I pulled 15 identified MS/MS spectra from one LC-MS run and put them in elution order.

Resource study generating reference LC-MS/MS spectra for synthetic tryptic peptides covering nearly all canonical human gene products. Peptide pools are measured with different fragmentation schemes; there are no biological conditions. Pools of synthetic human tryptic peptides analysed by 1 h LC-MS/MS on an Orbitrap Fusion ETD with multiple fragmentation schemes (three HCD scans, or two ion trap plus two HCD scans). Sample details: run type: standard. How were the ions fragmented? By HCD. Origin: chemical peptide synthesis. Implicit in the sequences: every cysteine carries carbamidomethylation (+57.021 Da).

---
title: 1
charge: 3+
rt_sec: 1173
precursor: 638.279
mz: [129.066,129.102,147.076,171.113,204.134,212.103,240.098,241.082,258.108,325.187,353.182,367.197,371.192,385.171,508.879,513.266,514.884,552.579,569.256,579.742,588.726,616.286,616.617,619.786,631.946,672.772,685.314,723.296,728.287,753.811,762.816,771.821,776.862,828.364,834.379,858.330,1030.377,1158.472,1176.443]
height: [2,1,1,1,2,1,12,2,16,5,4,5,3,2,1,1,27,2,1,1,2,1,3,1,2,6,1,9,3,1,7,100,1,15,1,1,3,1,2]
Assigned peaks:
m/z 204.134: y2 +GK
m/z 367.197: y3 +Y
m/z 569.256: y5 +SD
m/z 858.330: y7 +EC
m/z 1030.377: y9 +GD
m/z 1158.472: y10 +K
m/z 579.742: y10^2+
m/z 672.772: y12^2+ +GE
m/z 723.296: y13^2+ +T
m/z 771.821: y14^2+ +P
m/z 514.884: y14^3+
m/z 828.364: y15^2+ +I
m/z 552.579: y15^3+
m/z 258.108: b2 +EQ
m/z 371.192: b3 +I
m/z 129.102: y1-H2O
m/z 762.816: y14-H2O^2+
m/z 240.098: b2-H2O
m/z 241.082: b2-NH3
m/z 353.182: b3-H2O
m/z 385.171: internal PTGE
m/z 513.266: internal PTGEK
Putative peptide: EQIPTGEKGDECSDYGK [confident, 99%]
Elemental formula: C78H121N21O33S

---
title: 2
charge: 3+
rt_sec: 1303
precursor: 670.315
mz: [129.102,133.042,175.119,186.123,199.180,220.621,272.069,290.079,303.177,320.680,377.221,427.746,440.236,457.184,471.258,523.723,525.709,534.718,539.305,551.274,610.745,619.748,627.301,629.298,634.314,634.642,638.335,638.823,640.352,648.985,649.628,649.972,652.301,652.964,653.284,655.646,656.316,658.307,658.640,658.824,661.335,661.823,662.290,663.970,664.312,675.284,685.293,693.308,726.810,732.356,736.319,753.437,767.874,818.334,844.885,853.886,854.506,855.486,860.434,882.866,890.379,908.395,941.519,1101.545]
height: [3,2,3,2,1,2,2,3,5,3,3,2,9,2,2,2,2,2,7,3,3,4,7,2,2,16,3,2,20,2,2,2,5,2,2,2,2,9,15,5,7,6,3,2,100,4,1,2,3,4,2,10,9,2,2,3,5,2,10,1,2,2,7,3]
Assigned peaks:
m/z 175.119: y1 +R
m/z 303.177: y2 +Q
m/z 440.236: y3 +H
m/z 220.621: y3^2+
m/z 539.305: y4 +V
m/z 640.352: y5 +T
m/z 320.680: y5^2+
m/z 753.437: y6 +L
m/z 377.221: y6^2+
m/z 427.746: y7^2+ +T
m/z 941.519: y8 +S
m/z 471.258: y8^2+
m/z 1101.545: y9 +C
m/z 551.274: y9^2+
m/z 658.824: y11^2+ +SQ
m/z 732.356: y12^2+ +F
m/z 767.874: y13^2+ +A
m/z 860.434: y15^2+ +GK
m/z 627.301: y16^3+ +C
m/z 290.079: b2 +EC
m/z 693.308: b6
m/z 908.395: b8 +SQ
m/z 534.718: b9^2+ +C
m/z 685.293: b12^2+ +STL
m/z 853.886: b15^2+ +TVH
m/z 272.069: b2-H2O
m/z 457.184: b4-H2O
m/z 675.284: b6-H2O
m/z 890.379: b8-H2O
m/z 525.709: b9-H2O^2+
m/z 619.748: b11-H2O^2+
m/z 726.810: b13-H2O^2+
m/z 844.885: b15-H2O^2+
m/z 664.312: prec-H2O^3+
m/z 186.123: internal GK
m/z 133.042: imm C(cam)
Putative peptide: ECGKAFSQCSTLTVHQR [confident, 99%]
Elemental formula: C82H133N27O28S2

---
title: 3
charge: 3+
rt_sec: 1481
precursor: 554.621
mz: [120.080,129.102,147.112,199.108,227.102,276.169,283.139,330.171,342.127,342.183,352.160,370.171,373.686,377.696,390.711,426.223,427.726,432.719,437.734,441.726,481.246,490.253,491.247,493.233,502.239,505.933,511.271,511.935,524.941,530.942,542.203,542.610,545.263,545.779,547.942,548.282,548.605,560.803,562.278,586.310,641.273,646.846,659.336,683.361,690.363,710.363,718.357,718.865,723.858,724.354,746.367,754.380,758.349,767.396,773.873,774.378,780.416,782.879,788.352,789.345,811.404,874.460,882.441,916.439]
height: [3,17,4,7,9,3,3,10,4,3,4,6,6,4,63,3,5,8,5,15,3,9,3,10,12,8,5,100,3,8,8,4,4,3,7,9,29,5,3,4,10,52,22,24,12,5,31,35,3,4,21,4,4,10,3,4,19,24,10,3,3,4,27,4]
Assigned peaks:
m/z 586.310: y5
m/z 683.361: y6 +P
m/z 342.183: y6^2+
m/z 780.416: y7 +P
m/z 390.711: y7^2+
m/z 426.223: y8^2+ +A
m/z 646.846: y12^2+
m/z 690.363: y13^2+ +S
m/z 718.865: y14^2+ +G
m/z 767.396: y15^2+ +P
m/z 511.935: y15^3+
m/z 530.942: y16^3+ +G
m/z 283.139: b4
m/z 370.171: b5 +S
m/z 811.404: b9
m/z 882.441: b10 +A
m/z 441.726: b10^2+
m/z 490.253: b11^2+ +P
m/z 710.363: y14-NH3^2+
m/z 352.160: b5-H2O
m/z 432.719: b10-H2O^2+
m/z 481.246: b11-H2O^2+
m/z 199.108: internal PT
Putative peptide: AGPGSPTRSAPPGPAWR [confident, 99%]
Elemental formula: C73H112N24O21
Further peaks fit a co-eluting peptide: PEDAEVFKSPAASGEK (3+, m/z 554.61): y1 147.112, b2 227.102, b3 342.127, y5 491.247, y6 562.278, b6 641.273, y7 659.336, y8 746.367, y9 874.460, b8 916.439

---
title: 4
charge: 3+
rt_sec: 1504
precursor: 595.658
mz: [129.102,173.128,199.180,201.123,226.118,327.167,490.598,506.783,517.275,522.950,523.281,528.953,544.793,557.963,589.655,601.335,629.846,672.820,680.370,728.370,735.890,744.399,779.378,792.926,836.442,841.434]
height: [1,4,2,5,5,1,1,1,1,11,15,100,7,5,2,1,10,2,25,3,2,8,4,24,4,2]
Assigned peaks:
m/z 544.793: y10^2+
m/z 601.335: y11^2+ +I
m/z 629.846: y12^2+ +G
m/z 680.370: y13^2+ +T
m/z 744.399: y14^2+ +Q
m/z 792.926: y15^2+ +P
m/z 528.953: y15^3+
m/z 836.442: y16^2+ +S
m/z 557.963: y16^3+
m/z 201.123: b2 +LS
m/z 735.890: y14-NH3^2+
m/z 173.128: a2
m/z 589.655: prec-H2O^3+
m/z 327.167: internal PQT
Putative peptide: LSPQTGIPRTTAVSSNR [probable, 90%]
Elemental formula: C74H129N25O26

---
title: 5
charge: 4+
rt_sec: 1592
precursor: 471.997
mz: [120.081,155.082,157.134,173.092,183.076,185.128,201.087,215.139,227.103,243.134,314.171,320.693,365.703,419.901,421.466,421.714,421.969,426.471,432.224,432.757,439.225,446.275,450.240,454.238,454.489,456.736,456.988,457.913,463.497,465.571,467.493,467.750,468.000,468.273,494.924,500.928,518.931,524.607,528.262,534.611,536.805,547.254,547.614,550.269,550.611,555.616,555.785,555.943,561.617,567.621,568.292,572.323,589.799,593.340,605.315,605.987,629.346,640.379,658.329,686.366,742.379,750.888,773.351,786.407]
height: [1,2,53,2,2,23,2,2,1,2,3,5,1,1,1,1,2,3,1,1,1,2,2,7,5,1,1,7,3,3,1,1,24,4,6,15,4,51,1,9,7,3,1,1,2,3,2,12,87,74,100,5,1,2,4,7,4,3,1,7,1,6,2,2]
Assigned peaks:
m/z 432.757: y7^2+
m/z 468.273: y8^2+ +A
m/z 536.805: y9^2+ +H
m/z 572.323: y10^2+ +A
m/z 629.346: y11^2+ +N
m/z 419.901: y11^3+
m/z 686.366: y12^2+ +N
m/z 457.913: y12^3+
m/z 750.888: y13^2+ +E
m/z 500.928: y13^3+
m/z 786.407: y14^2+ +A
m/z 524.607: y14^3+
m/z 567.621: y15^3+ +E
m/z 605.315: y16^3+ +L
m/z 454.238: y16^4+
m/z 185.128: b2 +AL
m/z 314.171: b3 +E
m/z 518.931: b14^3+
m/z 742.379: y13-NH3^2+
m/z 157.134: a2
m/z 467.493: prec-H2O^4+
m/z 173.092: internal EA-CO
m/z 183.076: internal EA-H2O
m/z 201.087: internal EA
m/z 215.139: internal LE-CO
m/z 243.134: internal LE
m/z 454.489: y16^4+ iso1
Putative peptide: ALEAENNAHAIYTRVGR [confident, 99%]
Elemental formula: C80H129N27O26

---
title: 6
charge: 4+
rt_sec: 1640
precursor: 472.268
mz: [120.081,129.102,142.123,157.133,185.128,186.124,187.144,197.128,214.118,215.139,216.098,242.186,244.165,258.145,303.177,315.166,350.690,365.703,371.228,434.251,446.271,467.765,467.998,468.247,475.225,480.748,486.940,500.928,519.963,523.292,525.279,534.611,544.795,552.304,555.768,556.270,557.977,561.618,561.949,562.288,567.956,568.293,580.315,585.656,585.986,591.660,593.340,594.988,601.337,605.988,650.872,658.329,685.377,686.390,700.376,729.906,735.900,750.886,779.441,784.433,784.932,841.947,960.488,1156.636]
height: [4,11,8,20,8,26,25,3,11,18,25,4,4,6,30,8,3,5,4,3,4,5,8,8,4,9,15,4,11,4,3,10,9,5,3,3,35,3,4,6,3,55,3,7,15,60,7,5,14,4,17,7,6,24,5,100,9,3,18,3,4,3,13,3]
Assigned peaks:
m/z 303.177: y2 +QR
m/z 475.225: y4 +GD
m/z 700.376: y6 +PK
m/z 350.690: y6^2+
m/z 960.488: y8 +PY
m/z 480.748: y8^2+
m/z 544.795: y9^2+ +K
m/z 601.337: y10^2+ +I
m/z 650.872: y11^2+ +V
m/z 434.251: y11^3+
m/z 686.390: y12^2+ +A
m/z 729.906: y13^2+ +S
m/z 486.940: y13^3+
m/z 779.441: y14^2+ +V
m/z 519.963: y14^3+
m/z 557.977: y15^3+ +N
m/z 591.660: y16^3+ +T
m/z 215.139: b2 +IT
m/z 197.128: b2-H2O
m/z 187.144: a2
m/z 467.765: prec-H2O^4+
m/z 186.124: internal KG
m/z 214.118: internal NV
m/z 216.098: internal TN
m/z 242.186: internal IK
m/z 258.145: internal VSA
m/z 315.166: internal TNV
m/z 371.228: internal SAVI
Putative peptide: ITNVSAVIKPYPKGDQR [confident, 99%]
Elemental formula: C84H140N24O25

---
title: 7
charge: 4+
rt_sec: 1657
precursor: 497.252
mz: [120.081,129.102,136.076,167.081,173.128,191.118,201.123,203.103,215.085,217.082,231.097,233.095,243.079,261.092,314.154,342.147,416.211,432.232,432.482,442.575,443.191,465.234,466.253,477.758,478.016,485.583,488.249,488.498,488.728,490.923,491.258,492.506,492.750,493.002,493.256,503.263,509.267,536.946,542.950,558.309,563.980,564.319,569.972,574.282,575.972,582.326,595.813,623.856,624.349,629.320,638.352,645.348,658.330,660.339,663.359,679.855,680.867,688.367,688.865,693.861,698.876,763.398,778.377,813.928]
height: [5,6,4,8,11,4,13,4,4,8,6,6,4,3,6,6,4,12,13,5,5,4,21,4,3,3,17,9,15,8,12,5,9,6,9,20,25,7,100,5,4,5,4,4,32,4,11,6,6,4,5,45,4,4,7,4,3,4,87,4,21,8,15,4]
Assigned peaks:
m/z 663.359: y11^2+
m/z 442.575: y11^3+
m/z 698.876: y12^2+ +A
m/z 466.253: y12^3+
m/z 763.398: y13^2+ +E
m/z 509.267: y13^3+
m/z 813.928: y14^2+ +T
m/z 542.950: y14^3+
m/z 575.972: y15^3+ +V
m/z 432.232: y15^4+
m/z 261.092: b2 +EM
m/z 243.079: b2-H2O
m/z 342.147: b3-H2O
m/z 443.191: b4-H2O
m/z 233.095: a2
m/z 492.750: prec-H2O^4+
m/z 120.081: imm F
m/z 432.482: y15^4+ iso1
m/z 493.002: prec-H2O^4+ iso1
m/z 493.256: prec-H2O^4+ iso2
Putative peptide: EMVTEASTHLFHATKQR [probable, 90%]
Elemental formula: C85H136N26O27S

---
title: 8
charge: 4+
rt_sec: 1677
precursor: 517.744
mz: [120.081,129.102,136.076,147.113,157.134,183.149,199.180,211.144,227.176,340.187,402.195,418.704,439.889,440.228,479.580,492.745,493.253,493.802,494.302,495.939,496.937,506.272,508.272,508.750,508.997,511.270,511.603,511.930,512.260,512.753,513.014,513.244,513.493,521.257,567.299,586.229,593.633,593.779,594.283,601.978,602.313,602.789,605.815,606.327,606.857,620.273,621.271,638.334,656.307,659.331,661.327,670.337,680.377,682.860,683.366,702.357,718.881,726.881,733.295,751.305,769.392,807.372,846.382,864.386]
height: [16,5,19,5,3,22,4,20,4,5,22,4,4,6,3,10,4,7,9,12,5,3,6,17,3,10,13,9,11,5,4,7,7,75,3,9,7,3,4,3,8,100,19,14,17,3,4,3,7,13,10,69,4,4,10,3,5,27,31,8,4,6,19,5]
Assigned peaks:
m/z 440.228: y3 +HQR
m/z 656.307: y5 +SE
m/z 769.392: y6 +L
m/z 492.745: y8^2+ +SQ
m/z 521.257: y9^2+ +G
m/z 602.789: y10^2+ +Y
m/z 402.195: y10^3+
m/z 659.331: y11^2+ +I
m/z 439.889: y11^3+
m/z 593.633: y15^3+
m/z 751.305: b6
m/z 864.386: b7 +I
m/z 512.260: y9-H2O^2+
m/z 593.779: y10-H2O^2+
m/z 594.283: y10-NH3^2+
m/z 586.229: b5-H2O
m/z 733.295: b6-H2O
m/z 846.382: b7-H2O
m/z 513.244: prec-H2O^4+
m/z 513.493: prec-NH3^4+
m/z 120.081: imm F
m/z 136.076: imm Y
Putative peptide: ECDKAFIYGSQLSEHQR [confident, 99%]
Elemental formula: C88H134N26O30S

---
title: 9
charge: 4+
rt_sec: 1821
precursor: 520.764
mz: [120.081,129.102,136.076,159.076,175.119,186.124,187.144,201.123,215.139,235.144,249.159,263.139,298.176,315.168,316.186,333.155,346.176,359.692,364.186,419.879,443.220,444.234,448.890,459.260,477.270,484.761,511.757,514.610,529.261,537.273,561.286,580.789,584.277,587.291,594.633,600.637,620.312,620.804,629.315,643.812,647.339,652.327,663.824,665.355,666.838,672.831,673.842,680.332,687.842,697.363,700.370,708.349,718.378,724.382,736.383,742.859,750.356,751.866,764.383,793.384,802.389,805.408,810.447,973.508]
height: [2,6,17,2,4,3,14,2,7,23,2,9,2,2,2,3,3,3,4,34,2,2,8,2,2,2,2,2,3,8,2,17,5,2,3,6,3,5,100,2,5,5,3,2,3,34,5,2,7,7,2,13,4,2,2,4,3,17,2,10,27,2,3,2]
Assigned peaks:
m/z 175.119: y1 +R
m/z 444.234: y6^2+
m/z 537.273: y7^2+ +W
m/z 580.789: y8^2+ +S
m/z 629.315: y9^2+ +P
m/z 419.879: y9^3+
m/z 672.831: y10^2+ +S
m/z 448.890: y10^3+
m/z 708.349: y11^2+ +A
m/z 751.866: y12^2+ +S
m/z 802.389: y13^2+ +T
m/z 263.139: b2 +YV
m/z 364.186: b3 +T
m/z 477.270: b4 +L
m/z 665.355: b6 +TS
m/z 736.383: b7 +A
m/z 620.312: y9-H2O^2+
m/z 620.804: y9-NH3^2+
m/z 663.824: y10-H2O^2+
m/z 742.859: y12-H2O^2+
m/z 793.384: y13-H2O^2+
m/z 346.176: b3-H2O
m/z 459.260: b4-H2O
m/z 647.339: b6-H2O
m/z 718.378: b7-H2O
m/z 805.408: b8-H2O
m/z 235.144: a2
m/z 159.076: internal SA
m/z 187.144: internal TL-CO
m/z 201.123: internal VT
m/z 215.139: internal TL
m/z 298.176: internal TLT-H2O
m/z 316.186: internal TLT
m/z 136.076: imm Y
Putative peptide: YVTLTSASPSWQRYQHR [confident, 99%]
Elemental formula: C93H138N28O27

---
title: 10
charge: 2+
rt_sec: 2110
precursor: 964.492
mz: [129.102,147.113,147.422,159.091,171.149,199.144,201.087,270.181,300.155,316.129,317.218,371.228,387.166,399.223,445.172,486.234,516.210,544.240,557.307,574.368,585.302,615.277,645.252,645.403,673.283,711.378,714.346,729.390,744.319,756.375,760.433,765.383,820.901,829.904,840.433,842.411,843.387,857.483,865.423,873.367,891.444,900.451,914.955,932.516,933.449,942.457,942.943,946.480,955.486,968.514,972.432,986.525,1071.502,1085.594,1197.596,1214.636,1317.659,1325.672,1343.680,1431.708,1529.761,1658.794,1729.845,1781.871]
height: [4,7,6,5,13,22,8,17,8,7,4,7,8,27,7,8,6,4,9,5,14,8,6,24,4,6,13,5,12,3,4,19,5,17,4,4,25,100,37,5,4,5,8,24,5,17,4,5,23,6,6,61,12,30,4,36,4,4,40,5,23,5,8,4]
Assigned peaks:
m/z 147.113: y1 +K
m/z 317.218: y3 +AV
m/z 574.368: y5 +TR
m/z 645.403: y6 +A
m/z 760.433: y7 +D
m/z 857.483: y8 +P
m/z 986.525: y9 +E
m/z 1085.594: y10 +V
m/z 1214.636: y11 +E
m/z 1343.680: y12 +E
m/z 1529.761: y13 +W
m/z 765.383: y13^2+
m/z 1658.794: y14 +E
m/z 829.904: y14^2+
m/z 1729.845: y15 +A
m/z 865.423: y15^2+
m/z 914.955: y16^2+ +V
m/z 199.144: b2 +VV
m/z 270.181: b3 +A
m/z 399.223: b4 +E
m/z 585.302: b5 +W
m/z 714.346: b6 +E
m/z 843.387: b7 +E
m/z 942.457: b8 +V
m/z 1071.502: b9 +E
m/z 1781.871: b16
m/z 891.444: b16^2+
m/z 129.102: y1-H2O
m/z 968.514: y9-H2O
m/z 1325.672: y12-H2O
m/z 756.375: y13-H2O^2+
m/z 820.901: y14-H2O^2+
m/z 171.149: a2
m/z 371.228: a4
m/z 557.307: a5
m/z 955.486: prec-H2O^2+
m/z 201.087: internal AE
m/z 300.155: internal VAE
m/z 316.129: internal EW
m/z 387.166: internal AEW
m/z 445.172: internal EWE
m/z 486.234: internal VAEW
m/z 516.210: internal AEWE
m/z 544.240: internal WEEV
m/z 159.091: imm W
Putative peptide: VVAEWEEVEPDATRAVK [confident, 99%]
Elemental formula: C85H134N22O29

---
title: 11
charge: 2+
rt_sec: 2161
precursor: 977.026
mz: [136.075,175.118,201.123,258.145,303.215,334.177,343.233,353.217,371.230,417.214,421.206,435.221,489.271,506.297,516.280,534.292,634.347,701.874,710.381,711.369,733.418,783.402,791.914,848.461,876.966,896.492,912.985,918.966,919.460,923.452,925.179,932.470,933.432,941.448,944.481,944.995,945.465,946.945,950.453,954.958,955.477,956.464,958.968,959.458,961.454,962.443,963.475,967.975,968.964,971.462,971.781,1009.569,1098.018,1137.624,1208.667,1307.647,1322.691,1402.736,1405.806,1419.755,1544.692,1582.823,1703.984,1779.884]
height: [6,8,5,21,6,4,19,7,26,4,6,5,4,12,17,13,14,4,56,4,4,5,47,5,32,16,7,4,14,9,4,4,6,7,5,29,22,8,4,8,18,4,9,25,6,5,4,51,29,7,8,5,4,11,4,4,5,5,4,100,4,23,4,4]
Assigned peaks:
m/z 175.118: y1 +R
m/z 303.215: y2 +K
m/z 634.347: y5 +TTE
m/z 733.418: y6 +V
m/z 896.492: y7 +Y
m/z 1009.569: y8 +I
m/z 1137.624: y9 +Q
m/z 1208.667: y10 +A
m/z 1322.691: y11 +N
m/z 1419.755: y12 +P
m/z 710.381: y12^2+
m/z 1582.823: y13 +Y
m/z 791.914: y13^2+
m/z 848.461: y14^2+ +I
m/z 876.966: y15^2+ +G
m/z 201.123: b2 +TV
m/z 258.145: b3 +G
m/z 371.230: b4 +I
m/z 534.292: b5 +Y
m/z 944.481: b9
m/z 701.874: y12-NH3^2+
m/z 783.402: y13-NH3^2+
m/z 353.217: b4-H2O
m/z 516.280: b5-H2O
m/z 1402.736: b13-H2O
m/z 343.233: a4
m/z 506.297: a5
m/z 334.177: internal GIY
m/z 136.075: imm Y
Putative peptide: TVGIYPNAQIYVTTEKR [confident, 99%]
Elemental formula: C88H141N23O27

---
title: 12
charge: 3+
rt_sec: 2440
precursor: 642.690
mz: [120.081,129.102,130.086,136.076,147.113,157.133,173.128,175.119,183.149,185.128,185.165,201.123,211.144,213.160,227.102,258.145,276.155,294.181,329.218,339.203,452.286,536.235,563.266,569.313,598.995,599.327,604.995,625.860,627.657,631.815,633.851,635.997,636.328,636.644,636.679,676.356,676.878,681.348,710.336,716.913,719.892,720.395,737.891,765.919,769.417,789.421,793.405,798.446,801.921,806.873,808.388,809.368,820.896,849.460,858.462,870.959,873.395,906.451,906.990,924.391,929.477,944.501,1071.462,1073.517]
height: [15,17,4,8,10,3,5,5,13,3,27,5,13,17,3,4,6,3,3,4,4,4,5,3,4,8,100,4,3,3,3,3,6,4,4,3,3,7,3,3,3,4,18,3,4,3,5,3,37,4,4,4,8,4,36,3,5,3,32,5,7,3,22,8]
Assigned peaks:
m/z 147.113: y1 +K
m/z 276.155: y2 +E
m/z 563.266: y5 +SAE
m/z 676.356: y6 +L
m/z 631.815: y11^2+
m/z 681.348: y12^2+ +V
m/z 737.891: y13^2+ +I
m/z 801.921: y14^2+ +Q
m/z 858.462: y15^2+ +L
m/z 906.990: y16^2+ +P
m/z 604.995: y16^3+
m/z 211.144: b2 +IP
m/z 452.286: b4 +LQ
m/z 625.860: b11^2+
m/z 129.102: y1-H2O
m/z 130.086: y1-NH3
m/z 258.145: y2-H2O
m/z 793.405: y14-NH3^2+
m/z 849.460: y15-H2O^2+
m/z 716.913: b13-H2O^2+
m/z 183.149: a2
m/z 339.203: internal PLQ
Putative peptide: IPLQIVRAETELSAEEK [confident, 99%]
Elemental formula: C84H144N22O29

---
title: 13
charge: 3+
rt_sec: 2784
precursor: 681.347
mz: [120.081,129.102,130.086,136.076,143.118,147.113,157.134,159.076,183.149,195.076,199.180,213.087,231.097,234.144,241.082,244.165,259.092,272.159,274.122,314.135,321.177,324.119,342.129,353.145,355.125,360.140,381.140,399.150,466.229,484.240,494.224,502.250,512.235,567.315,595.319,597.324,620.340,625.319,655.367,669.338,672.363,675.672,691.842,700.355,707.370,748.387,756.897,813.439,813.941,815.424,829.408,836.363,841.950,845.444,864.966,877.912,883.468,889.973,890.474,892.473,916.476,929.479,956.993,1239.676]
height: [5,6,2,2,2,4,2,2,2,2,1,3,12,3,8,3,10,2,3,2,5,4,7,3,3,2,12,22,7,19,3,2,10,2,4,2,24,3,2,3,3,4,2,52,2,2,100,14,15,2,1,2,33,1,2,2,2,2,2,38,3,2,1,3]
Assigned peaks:
m/z 147.113: y1 +K
m/z 234.144: y2 +S
m/z 321.177: y3 +S
m/z 484.240: y4 +Y
m/z 597.324: y5 +I
m/z 1239.676: y10
m/z 620.340: y10^2+
m/z 700.355: y11^2+ +C
m/z 756.897: y12^2+ +I
m/z 813.439: y13^2+ +I
m/z 841.950: y14^2+ +G
m/z 892.473: y15^2+ +T
m/z 595.319: y15^3+
m/z 956.993: y16^2+ +E
m/z 259.092: b2 +EE
m/z 360.140: b3 +T
m/z 129.102: y1-H2O
m/z 130.086: y1-NH3
m/z 466.229: y4-H2O
m/z 691.842: y11-NH3^2+
m/z 748.387: y12-NH3^2+
m/z 883.468: y15-H2O^2+
m/z 241.082: b2-H2O
m/z 342.129: b3-H2O
m/z 399.150: b4-H2O
m/z 512.235: b5-H2O
m/z 625.319: b6-H2O
m/z 231.097: a2
m/z 675.672: prec-NH3^3+
m/z 159.076: internal TG
m/z 272.159: internal TGI
m/z 274.122: internal IC
m/z 120.081: imm F
m/z 136.076: imm Y
m/z 813.941: y13^2+ iso1
Putative peptide: EETGIICPERLFIYSSK [confident, 99%]
Elemental formula: C91H144N22O29S

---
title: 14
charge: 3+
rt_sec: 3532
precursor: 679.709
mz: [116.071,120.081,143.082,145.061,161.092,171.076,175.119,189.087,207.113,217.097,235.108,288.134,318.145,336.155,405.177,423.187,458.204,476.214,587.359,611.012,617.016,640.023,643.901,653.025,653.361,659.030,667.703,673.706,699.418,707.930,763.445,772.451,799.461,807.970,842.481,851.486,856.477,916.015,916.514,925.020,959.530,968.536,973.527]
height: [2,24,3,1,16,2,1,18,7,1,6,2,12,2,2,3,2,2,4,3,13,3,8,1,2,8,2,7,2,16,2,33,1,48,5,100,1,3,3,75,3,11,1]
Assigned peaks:
m/z 175.119: y1 +R
m/z 587.359: y9^2+
m/z 643.901: y10^2+ +L
m/z 707.930: y11^2+ +Q
m/z 772.451: y12^2+ +E
m/z 807.970: y13^2+ +A
m/z 851.486: y14^2+ +S
m/z 925.020: y15^2+ +F
m/z 617.016: y15^3+
m/z 968.536: y16^2+ +S
m/z 189.087: b2 +TS
m/z 336.155: b3 +F
m/z 423.187: b4 +S
m/z 699.418: y11-NH3^2+
m/z 763.445: y12-H2O^2+
m/z 799.461: y13-NH3^2+
m/z 842.481: y14-H2O^2+
m/z 916.015: y15-H2O^2+
m/z 916.514: y15-NH3^2+
m/z 959.530: y16-H2O^2+
m/z 171.076: b2-H2O
m/z 318.145: b3-H2O
m/z 405.177: b4-H2O
m/z 476.214: b5-H2O
m/z 161.092: a2
m/z 673.706: prec-H2O^3+
m/z 207.113: internal SF-CO
m/z 217.097: internal SF-H2O
m/z 235.108: internal SF
m/z 120.081: imm F
Putative peptide: TSFSAEQLQLLELVFRR [confident, 99%]
Elemental formula: C92H149N25O27

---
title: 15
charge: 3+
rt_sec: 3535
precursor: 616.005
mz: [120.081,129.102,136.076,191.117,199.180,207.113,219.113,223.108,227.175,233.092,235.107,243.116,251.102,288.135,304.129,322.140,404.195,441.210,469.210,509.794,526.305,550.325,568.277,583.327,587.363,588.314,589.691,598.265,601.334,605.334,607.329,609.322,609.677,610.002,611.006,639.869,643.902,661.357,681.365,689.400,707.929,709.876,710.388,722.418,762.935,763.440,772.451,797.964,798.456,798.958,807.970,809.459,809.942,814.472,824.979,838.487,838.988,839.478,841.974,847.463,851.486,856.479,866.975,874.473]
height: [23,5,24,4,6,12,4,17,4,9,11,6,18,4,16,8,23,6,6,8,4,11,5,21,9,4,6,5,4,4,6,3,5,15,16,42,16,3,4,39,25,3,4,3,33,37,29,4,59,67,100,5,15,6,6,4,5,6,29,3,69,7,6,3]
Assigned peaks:
m/z 509.794: y10^2+
m/z 583.327: y11^2+ +F
m/z 639.869: y12^2+ +L
m/z 689.400: y13^2+ +V
m/z 762.935: y14^2+ +F
m/z 798.456: y15^2+ +A
m/z 841.974: y16^2+ +S
m/z 251.102: b2 +YS
m/z 322.140: b3 +A
m/z 469.210: b4 +F
m/z 568.277: b5 +V
m/z 681.365: b6 +L
m/z 129.102: y1-H2O
m/z 233.092: b2-H2O
m/z 304.129: b3-H2O
m/z 223.108: a2
m/z 441.210: a4
m/z 610.002: prec-H2O^3+
m/z 120.081: imm F
m/z 136.076: imm Y
m/z 763.440: y14^2+ iso1
m/z 798.958: y15^2+ iso1
Putative peptide: YSAFVLFGQLAAFAGRK [probable, 90%]
Elemental formula: C89H132N22O21